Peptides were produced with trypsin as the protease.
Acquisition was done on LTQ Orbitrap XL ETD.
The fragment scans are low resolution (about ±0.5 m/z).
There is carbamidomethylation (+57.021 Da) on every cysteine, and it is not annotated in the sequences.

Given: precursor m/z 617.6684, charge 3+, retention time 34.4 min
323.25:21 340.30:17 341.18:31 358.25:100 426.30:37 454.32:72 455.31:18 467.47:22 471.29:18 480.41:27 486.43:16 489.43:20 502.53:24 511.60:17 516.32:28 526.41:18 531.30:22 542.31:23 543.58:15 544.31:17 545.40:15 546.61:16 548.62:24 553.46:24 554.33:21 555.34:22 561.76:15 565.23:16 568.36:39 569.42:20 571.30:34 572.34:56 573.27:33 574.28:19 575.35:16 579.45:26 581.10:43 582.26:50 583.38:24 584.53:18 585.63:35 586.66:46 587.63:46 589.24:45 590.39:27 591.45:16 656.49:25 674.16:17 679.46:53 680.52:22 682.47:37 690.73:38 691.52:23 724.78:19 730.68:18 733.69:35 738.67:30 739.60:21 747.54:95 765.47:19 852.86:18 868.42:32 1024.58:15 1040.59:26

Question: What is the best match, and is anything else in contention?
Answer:
1. RPSIPKPSNNMSAIPNK (prob. 99%)

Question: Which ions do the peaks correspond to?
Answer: y3 = 358.25; y4 = 471.29; y5 = 542.31; y11(2+) = 586.66; b3 = 341.18; b4 = 454.32; b6 = 679.46; b9(2+) = 489.43; b10(2+) = 546.61; b14(2+) = 747.54; b16(2+) = 852.86; b3-H2O = 323.25; b6(2+) or y3-H2O = 340.30; b4 M+1 = 455.31; b6 M+1 = 680.52